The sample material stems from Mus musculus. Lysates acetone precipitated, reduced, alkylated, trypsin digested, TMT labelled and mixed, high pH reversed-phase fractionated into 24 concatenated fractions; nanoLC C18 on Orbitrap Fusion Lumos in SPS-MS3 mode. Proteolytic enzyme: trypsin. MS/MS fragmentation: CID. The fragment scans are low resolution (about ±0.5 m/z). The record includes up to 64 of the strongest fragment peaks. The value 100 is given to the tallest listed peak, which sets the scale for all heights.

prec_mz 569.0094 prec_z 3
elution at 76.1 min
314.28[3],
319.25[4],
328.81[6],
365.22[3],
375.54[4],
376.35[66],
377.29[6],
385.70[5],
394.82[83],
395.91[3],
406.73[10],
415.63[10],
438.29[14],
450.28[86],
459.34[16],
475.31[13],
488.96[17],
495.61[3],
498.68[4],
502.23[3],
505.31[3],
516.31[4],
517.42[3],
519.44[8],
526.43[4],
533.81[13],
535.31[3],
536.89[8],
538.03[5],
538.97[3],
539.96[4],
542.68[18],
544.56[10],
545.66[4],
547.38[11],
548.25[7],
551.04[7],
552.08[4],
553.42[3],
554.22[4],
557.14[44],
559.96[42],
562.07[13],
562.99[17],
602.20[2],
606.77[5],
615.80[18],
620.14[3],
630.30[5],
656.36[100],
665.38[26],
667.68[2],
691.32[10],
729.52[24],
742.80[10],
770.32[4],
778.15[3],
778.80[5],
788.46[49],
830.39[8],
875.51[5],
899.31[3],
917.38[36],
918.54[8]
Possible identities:
* (+229.16)-TSVIVTSPESVK(+229.16) (confident)
Precursor error: -0.7 ppm
Share of listed intensity explained: 67%
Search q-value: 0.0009
Interpreted peaks: 376.35 [y1], 377.29 [y1+i], 394.82 [y5^2], 406.73 [b6-H2O^2], 415.63 [b6^2], 438.29 [y6^2], 450.28 [b7-H2O^2], 459.34 [b7^2], 475.31 [y2], 488.96 [y7^2], 562.99 [parent-H2O^3], 615.80 [b10^2], 630.30 [b4], 656.36 [b11-H2O^2], 665.38 [b11^2], 691.32 [y4], 729.52 [b5], 788.46 [y5], 830.39 [b6], 875.51 [y6], 917.38 [b7], 918.54 [b7+i]